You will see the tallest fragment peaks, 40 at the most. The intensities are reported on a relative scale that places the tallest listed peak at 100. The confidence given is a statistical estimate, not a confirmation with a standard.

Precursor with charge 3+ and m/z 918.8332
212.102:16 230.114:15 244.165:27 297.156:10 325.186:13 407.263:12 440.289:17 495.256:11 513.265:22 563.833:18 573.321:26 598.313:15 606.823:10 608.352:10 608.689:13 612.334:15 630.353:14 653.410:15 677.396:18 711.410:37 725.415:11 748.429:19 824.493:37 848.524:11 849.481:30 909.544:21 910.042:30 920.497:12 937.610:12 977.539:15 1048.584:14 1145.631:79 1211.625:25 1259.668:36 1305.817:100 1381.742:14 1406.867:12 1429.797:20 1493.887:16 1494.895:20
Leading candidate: VPAATSAIITNDGIGINPAQTAGNVFLK with an M+1 precursor
ID confidence: fairly high
Elemental formula: C122H201N33O39 | Monoisotopic mass: 2752.4759 Da | Bonds covered: 14 of 27 | Source protein: Ubiquitin-fold modifier 1 (UFM1, P61960) | Protein positions: 42-69 | Taxon: Homo sapiens
Peak identities:
212.102 16 int NP
230.114 15 int QT
244.165 27 n/a
297.156 10 int PAQ
325.186 13 int INP
407.263 12 y_3
440.289 17 n/a
495.256 11 n/a
513.265 22 n/a
563.833 18 n/a
573.321 26 y_11++
598.313 15 b_7
606.823 10 n/a
608.352 10 n/a
608.689 13 n/a
612.334 15 n/a
630.353 14 y_12++
653.410 15 n/a
677.396 18 y_6
711.410 37 b_8
725.415 11 n/a
748.429 19 y_7
824.493 37 b_9
848.524 11 n/a
849.481 30 y_8
909.544 21 n/a
910.042 30 n/a
920.497 12 n/a
937.610 12 n/a
977.539 15 y_9
1048.584 14 y_10
1145.631 79 y_11
1211.625 25 b_13
1259.668 36 y_12
1305.817 100 n/a
1381.742 14 b_15
1406.867 12 n/a
1429.797 20 y_14
1493.887 16 n/a
1494.895 20 n/a

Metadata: The sample was obtained from Homo sapiens. Experimental condition: strain: NB4; material: cells; medium: RPMI-1640; method: label-free nanoLC-MS/MS, Q Exactive, Top10 HCD. Proteins were cut into peptides with trypsin. Fragmentation by HCD.